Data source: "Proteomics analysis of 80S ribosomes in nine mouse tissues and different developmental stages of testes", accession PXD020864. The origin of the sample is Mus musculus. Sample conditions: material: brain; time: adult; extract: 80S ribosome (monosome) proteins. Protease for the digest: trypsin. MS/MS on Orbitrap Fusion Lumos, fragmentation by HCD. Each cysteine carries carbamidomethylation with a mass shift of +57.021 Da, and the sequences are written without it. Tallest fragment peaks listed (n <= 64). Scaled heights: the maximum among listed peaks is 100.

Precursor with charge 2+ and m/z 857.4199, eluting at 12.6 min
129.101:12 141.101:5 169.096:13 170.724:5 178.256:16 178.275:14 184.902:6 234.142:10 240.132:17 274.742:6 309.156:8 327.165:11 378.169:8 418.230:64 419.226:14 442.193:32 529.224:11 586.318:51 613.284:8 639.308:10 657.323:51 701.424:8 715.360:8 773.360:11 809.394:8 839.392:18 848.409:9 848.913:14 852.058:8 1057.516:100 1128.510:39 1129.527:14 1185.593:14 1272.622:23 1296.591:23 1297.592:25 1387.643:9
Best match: PAASDSKPSSAEPAPSSK (confidence 99%)
Modifications: none | Chemical formula: C71H116N20O29 | Theoretical neutral mass: 1712.8217 Da | Intensity explained: 82% | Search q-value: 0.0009 | Protein: Brain acid soluble protein 1 (Basp1, Q91XV3) | Organism: Mus musculus | Residues whose order the peaks leave open: P1-A2, P8-A11, P15-S16, S17-K18
Ions assigned:
- 129.101: y1-H2O
- 141.101: a2
- 169.096: b2
- 234.142: y2
- 240.132: b3
- 309.156: b4-H2O
- 327.165: b4
- 418.230: y4
- 442.193: b5
- 529.224: b6
- 586.318: y6
- 613.284: b13^2
- 639.308: b7-H2O
- 657.323: b7
- 715.360: y7
- 773.360: y16^2
- 848.409: prec-H2O^2
- 848.913: prec-NH3^2
- 1057.516: y11
- 1128.510: b12
- 1185.593: y12
- 1272.622: y13
- 1296.591: b14
- 1297.592: b14 isotope
- 1387.643: y14